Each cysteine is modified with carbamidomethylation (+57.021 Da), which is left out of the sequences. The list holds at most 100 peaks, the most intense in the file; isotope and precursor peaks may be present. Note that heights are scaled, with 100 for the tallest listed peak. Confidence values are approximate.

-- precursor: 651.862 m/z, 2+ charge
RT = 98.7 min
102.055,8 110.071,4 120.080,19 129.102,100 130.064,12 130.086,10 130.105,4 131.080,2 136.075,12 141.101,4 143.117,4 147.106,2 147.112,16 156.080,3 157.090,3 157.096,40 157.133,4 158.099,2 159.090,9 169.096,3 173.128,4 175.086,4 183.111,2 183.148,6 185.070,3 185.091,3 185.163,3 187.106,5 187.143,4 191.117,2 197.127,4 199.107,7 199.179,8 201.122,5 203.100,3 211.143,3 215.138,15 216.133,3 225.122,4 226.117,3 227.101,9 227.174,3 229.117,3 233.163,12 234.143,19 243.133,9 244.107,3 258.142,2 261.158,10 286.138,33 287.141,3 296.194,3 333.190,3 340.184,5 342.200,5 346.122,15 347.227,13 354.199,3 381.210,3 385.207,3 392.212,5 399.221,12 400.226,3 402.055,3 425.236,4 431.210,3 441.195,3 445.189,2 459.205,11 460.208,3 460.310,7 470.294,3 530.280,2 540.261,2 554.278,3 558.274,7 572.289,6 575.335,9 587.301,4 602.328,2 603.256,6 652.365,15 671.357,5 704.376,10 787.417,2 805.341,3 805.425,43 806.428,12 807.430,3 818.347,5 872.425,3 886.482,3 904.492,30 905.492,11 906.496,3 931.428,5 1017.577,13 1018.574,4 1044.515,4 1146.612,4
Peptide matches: {"GVELVTEDLISK": "secure, 99%"}
Molecular formula: C57H99N13O21
Calculated mass: 1301.7078 Da
Matched intensity: 65%
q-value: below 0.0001
Fragment assignments: 102.055 [imm E]; 129.102 [a2]; 130.086 [y1-NH3]; 130.105 [a2 iso1]; 147.112 [y1]; 157.096 [b2]; 158.099 [b2 iso1]; 173.128 [int. VT-CO]; 183.111 [int. VT-H2O]; 199.179 [int. LI-CO]; 201.122 [int. VT]; 215.138 [int. EL-CO]; 216.133 [y2-H2O]; 225.122 [int. EL-H2O]; 227.174 [int. LI]; 229.117 [int. VE]; 234.143 [y2]; 243.133 [int. EL]; 258.142 [a3]; 286.138 [b3]; 287.141 [b3 iso1]; 342.200 [int. VEL]; 346.122 [int. TED]; 347.227 [y3]; 381.210 [b4-H2O]; 399.221 [b4]; 400.226 [b4 iso1]; 445.189 [int. VTED]; 459.205 [int. TEDL]; 460.208 [int. TEDL iso1]; 460.310 [y4]; 575.335 [y5]; 704.376 [y6]; 787.417 [y7-H2O]; 805.425 [y7]; 806.428 [y7 iso1]; 807.430 [y7 iso2]; 886.482 [y8-H2O]; 904.492 [y8]; 905.492 [y8 iso1]; 906.496 [y8 iso2]; 1017.577 [y9]; 1018.574 [y9 iso1]; 1146.612 [y10]

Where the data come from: Sample details: organism: Arabidopsis thaliana; strain: Col-0; material: purified chloroplasts from rosette leaves; time: about 9 weeks after sowing; medium: potting mix, short day (10 h light); extract: PreOmics iST lysis, S-trap tryptic digest. Proteins were proteolysed with trypsin. Setup: Q Exactive HF, HCD.